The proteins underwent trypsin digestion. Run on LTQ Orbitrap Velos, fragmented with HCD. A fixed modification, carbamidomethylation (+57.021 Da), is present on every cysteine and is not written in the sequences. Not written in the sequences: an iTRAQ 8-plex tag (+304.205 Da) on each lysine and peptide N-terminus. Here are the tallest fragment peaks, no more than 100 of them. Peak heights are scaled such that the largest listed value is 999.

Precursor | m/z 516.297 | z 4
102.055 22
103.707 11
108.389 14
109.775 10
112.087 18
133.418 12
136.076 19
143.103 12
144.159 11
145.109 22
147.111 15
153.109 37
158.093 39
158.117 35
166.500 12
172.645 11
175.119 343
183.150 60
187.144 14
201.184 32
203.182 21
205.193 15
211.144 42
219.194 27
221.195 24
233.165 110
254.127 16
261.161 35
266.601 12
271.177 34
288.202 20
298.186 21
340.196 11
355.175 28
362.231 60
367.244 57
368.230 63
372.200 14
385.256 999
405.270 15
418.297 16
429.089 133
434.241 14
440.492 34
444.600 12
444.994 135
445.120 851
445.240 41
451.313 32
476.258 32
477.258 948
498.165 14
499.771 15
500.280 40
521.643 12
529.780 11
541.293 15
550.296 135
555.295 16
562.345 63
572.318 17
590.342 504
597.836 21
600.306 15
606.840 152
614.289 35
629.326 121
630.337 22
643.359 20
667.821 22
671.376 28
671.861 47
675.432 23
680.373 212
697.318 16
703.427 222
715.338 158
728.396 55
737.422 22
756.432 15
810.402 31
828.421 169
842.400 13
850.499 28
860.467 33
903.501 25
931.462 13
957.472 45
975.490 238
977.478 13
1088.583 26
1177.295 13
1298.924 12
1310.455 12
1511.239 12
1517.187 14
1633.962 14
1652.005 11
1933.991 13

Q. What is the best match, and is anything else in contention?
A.
1) GDLLFLTNRVEDPIR (strong, 90%)

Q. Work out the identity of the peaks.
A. {"175.119": "y1+", "288.202": "y2+", "385.256": "y3+", "500.280": "y4+", "629.326": "y5+", "728.396": "y6+", "499.771": "y8++", "550.296": "y9++", "606.840": "y10++", "680.373": "y11++", "362.231": "b1+", "477.258": "b2+", "590.342": "b3+", "703.427": "b4+", "850.499": "b5+", "158.093": "y1-NH3+", "271.177": "y2-NH3+", "367.244": "y3-H2O+", "368.230": "y3-NH3+", "434.241": "y7-NH3++", "541.293": "y9-H2O++", "597.836": "y10-H2O++", "671.376": "y11-H2O++", "671.861": "y11-NH3++", "562.345": "a3+", "675.432": "a4+", "183.150": "internal-PI-CO", "211.144": "internal-PI", "233.165": "internal-LF-CO", "261.161": "internal-LF", "372.200": "internal-TNR", "102.055": "imm(E)", "112.087": "imm(R-NH3)", "630.337": "y5+ 13C"}

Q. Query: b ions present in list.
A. b1, b2, b3, b4 and b5.